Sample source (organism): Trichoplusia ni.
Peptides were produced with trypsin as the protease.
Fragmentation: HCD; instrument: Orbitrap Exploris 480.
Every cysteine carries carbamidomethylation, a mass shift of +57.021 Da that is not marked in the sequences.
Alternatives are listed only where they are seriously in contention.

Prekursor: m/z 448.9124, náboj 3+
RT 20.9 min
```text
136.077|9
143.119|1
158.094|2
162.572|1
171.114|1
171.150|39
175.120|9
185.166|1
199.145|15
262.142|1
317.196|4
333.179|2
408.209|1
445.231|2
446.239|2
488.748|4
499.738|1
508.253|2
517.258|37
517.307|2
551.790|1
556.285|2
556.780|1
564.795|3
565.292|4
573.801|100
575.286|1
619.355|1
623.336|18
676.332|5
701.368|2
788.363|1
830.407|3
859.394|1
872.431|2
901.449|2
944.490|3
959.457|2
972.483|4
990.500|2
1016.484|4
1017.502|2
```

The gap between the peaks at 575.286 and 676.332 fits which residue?
Observed 101.046, residue mass 101.048, matched to threonine (T).

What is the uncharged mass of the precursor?
The expression (m/z − 1.00728) × 3 evaluates to 1343.715 Da.

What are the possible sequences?
1) VVLGSGRTEEAAR: 99%

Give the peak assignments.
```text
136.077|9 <?>
143.119|1 <int. LG-28>
158.094|2 <y1-17>
162.572|1 <?>
171.114|1 <int. LG>
171.150|39 <a2>
175.120|9 <y1>
185.166|1 <?>
199.145|15 <b2>
262.142|1 <?>
317.196|4 <y3>
333.179|2 <?>
408.209|1 <y7-17^2+>
445.231|2 <y8^2+>
446.239|2 <y4>
488.748|4 <y9^2+>
499.738|1 <?>
508.253|2 <y10-18^2+>
517.258|37 <y10^2+>
517.307|2 <?>
551.790|1 <?>
556.285|2 <?>
556.780|1 <?>
564.795|3 <y11-18^2+>
565.292|4 <y11-17^2+>
573.801|100 <y11^2+>
575.286|1 <y5>
619.355|1 <?>
623.336|18 <y12^2+>
676.332|5 <y6>
701.368|2 <?>
788.363|1 <?>
830.407|3 <?>
859.394|1 <?>
872.431|2 <y8-17>
901.449|2 <?>
944.490|3 <?>
959.457|2 <y9-17>
972.483|4 <?>
990.500|2 <?>
1016.484|4 <y10-17>
1017.502|2 <?>
```